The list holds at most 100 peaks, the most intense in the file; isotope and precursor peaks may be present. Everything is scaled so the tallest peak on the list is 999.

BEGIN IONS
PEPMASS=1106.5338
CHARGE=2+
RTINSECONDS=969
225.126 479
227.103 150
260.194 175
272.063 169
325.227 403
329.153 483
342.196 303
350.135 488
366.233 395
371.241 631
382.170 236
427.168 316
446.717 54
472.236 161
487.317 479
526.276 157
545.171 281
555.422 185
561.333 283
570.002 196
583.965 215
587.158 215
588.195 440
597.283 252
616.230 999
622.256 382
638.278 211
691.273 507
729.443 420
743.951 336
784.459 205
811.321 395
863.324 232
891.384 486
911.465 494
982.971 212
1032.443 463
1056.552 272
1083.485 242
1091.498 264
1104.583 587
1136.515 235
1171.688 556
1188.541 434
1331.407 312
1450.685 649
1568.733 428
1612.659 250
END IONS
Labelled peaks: 260.194: y2 +LK, 487.317: y4 +VQ, 729.443: y6 +EL, 1612.659: b14
Peptide matches: {"AEQYAGEYEAQDKELVQLK": "very likely"}
Monoisotopic mass: 2211.0695 Da | Mass error: -7.5 ppm | Share of listed intensity explained: 8% | Order taken from the database: A1-K13, V16-Q17, L18-K19

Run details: Organism: Triticum aestivum. The sample: strain: Kazanskaya Yubileinaya; material: root tips; extract: water-soluble proteins, in-gel trypsin digest of excised gel band. The protease here was trypsin. Instrument used: timsTOF Pro 2.